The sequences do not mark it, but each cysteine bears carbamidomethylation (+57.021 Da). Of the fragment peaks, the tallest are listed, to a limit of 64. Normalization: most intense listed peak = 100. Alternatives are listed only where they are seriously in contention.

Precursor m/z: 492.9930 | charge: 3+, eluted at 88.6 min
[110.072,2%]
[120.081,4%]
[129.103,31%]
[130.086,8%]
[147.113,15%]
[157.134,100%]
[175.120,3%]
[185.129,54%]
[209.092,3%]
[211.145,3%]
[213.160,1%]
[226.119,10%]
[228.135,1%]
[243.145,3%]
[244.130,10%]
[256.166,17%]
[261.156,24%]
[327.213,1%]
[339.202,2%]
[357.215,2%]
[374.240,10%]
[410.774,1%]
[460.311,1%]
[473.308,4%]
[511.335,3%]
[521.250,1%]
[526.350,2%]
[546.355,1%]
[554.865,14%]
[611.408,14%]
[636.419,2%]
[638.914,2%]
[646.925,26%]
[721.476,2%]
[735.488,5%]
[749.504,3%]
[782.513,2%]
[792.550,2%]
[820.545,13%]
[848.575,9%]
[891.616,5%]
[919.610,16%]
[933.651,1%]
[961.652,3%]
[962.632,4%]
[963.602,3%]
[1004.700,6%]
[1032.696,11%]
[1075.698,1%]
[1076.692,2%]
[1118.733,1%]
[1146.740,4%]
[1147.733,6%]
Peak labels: {"129.10": "y1-H2O", "130.09": "y1-NH3", "147.11": "y1", "157.13": "a2", "185.13": "b2", "211.15": "int. PI", "213.16": "int. IV", "228.14": "int. LN", "243.15": "y2-H2O", "244.13": "y2-NH3", "256.17": "b3", "261.16": "y2", "327.21": "int. GLR", "357.22": "y3-NH3", "374.24": "y3", "473.31": "y4", "526.35": "y9++", "546.36": "y10-NH3++", "554.87": "y10++", "611.41": "y11++", "646.93": "y12++", "782.51": "y7"}
Top candidate: ALALGLRPIVVLNK
Match probability: 99%
Modifications: none
Mass error: +1.4 ppm
Intensity explained: 72%
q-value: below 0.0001
Protein match: Large ribosomal subunit assembly factor BipA (bipA, A1B997)
Position in protein: 114-127
Species: Paracoccus denitrificans
Precursor neutral mass: 1475.957 Da
Residues the ladder does not order: A1-L2, L6-R7, P8-V10

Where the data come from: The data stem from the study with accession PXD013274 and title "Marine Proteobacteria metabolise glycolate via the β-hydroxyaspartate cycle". organism=Paracoccus denitrificans PD1222. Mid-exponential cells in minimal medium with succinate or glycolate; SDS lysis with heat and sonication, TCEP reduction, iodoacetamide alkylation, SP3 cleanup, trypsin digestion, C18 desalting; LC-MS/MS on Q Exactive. Recorded for this sample: strain: PD1222; material: cells; time: mid-exponential phase; extract: SDS lysate, tryptic peptides (SP3). Protein digestion was performed with trypsin. Mass spectrometer: Q Exactive.